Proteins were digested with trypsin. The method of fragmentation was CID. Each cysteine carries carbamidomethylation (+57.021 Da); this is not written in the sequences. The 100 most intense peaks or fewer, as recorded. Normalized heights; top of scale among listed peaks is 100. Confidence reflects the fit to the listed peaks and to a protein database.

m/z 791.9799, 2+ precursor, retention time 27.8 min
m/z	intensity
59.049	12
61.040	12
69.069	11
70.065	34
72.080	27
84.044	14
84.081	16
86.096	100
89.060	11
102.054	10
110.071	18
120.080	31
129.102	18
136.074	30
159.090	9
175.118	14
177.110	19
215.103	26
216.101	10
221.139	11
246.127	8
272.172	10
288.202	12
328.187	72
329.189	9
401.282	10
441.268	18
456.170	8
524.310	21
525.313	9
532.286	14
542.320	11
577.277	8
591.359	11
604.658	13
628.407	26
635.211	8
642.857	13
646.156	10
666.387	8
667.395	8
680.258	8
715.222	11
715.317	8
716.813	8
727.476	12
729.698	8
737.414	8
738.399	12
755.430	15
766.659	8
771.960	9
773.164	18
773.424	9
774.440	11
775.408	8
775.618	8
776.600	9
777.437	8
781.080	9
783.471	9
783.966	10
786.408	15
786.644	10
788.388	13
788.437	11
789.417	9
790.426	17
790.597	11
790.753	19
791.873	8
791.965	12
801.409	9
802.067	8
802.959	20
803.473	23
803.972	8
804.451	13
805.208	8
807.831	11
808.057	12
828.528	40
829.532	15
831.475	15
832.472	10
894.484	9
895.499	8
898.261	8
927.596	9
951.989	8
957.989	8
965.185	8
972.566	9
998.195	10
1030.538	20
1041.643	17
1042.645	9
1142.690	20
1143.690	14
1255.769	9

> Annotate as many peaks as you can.
175.118 is y1 | 288.202 is y2 | 401.282 is y3 | 628.407 is y5 | 727.476 is y6 | 828.528 is y7 | 927.596 is y8 | 1041.643 is y9 | 1142.690 is y10 | 1255.769 is y11 | 215.103 is b2 | 328.187 is b3 | 441.268 is b4 | 542.320 is b5 | 755.430 is b7 | 524.310 is b5-H2O | 737.414 is b7-H2O | 738.399 is b7-NH3 | 783.471 is p-NH3++ | 72.080 is V immonium | 84.044 is Q-NH3 immonium | 86.096 is L/I immonium | 329.189 is b3 isotope | 525.313 is b5-H2O isotope | 783.966 is p-NH3++ isotope | 829.532 is y7 isotope | 1042.645 is y9 isotope | 1143.690 is y10 isotope

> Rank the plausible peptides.
DVILTNVTVVQLLR (0.99)

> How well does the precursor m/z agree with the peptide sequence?
Since the calculated m/z is 791.9800, the error works out to -0.1 ppm.

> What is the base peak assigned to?
Ion L/I immonium is the peak at m/z 86.096: the immonium ion of leucine or isoleucine.

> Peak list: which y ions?
y1, y2, y3, y5, y6, y7, y8, y9, y10 and y11.